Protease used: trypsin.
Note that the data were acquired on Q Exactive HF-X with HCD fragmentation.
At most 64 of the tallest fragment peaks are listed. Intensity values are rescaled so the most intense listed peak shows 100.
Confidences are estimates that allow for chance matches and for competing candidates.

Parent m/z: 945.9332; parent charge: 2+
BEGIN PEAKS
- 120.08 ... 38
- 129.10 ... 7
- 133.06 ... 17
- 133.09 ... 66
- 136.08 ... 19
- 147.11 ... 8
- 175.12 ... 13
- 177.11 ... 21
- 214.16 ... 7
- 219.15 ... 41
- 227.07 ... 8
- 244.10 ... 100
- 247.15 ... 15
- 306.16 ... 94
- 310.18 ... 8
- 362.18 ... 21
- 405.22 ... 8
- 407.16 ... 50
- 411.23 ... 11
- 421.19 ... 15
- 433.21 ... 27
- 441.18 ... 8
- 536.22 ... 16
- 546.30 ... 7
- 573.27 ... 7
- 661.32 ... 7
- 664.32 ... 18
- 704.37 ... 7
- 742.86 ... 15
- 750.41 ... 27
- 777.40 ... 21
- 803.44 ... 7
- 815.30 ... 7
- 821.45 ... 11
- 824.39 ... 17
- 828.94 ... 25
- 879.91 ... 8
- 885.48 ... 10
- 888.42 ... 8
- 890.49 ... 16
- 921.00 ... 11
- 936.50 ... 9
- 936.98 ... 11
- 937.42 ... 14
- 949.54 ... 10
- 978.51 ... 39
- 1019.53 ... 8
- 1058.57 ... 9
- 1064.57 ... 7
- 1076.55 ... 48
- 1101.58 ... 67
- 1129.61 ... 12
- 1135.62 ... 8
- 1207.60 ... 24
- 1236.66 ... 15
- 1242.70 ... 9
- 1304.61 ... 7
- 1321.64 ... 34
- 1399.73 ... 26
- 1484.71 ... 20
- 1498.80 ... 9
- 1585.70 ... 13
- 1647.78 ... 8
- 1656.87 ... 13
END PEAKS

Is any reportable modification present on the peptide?
No modifications to list.

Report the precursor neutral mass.
1889.852 Da [(m/z − 1.00728) × 2].

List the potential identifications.
DQYYNMGEILKDDMR
Estimated confidence: 99%

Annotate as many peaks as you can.
mz,ion
136.08,imm Y
175.12,y1
227.07,b2-NH3
244.10,b2
306.16,y2
407.16,b3
421.19,y3
441.18,int(YYN)
536.22,y4
661.32,y11++
664.32,y5
742.86,y12++
777.40,y6
824.39,y13++
879.91,y14-NH3++
888.42,y14++
890.49,y7
937.42,p-NH3++
1019.53,y8
1076.55,y9
1207.60,y10
1304.61,y11-NH3
1321.64,y11
1484.71,y12
1585.70,b13
1647.78,y13

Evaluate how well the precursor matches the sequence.
The m/z calculates to 945.9217, so the error is +12.2 ppm.

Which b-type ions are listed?
b2, b3 and b13.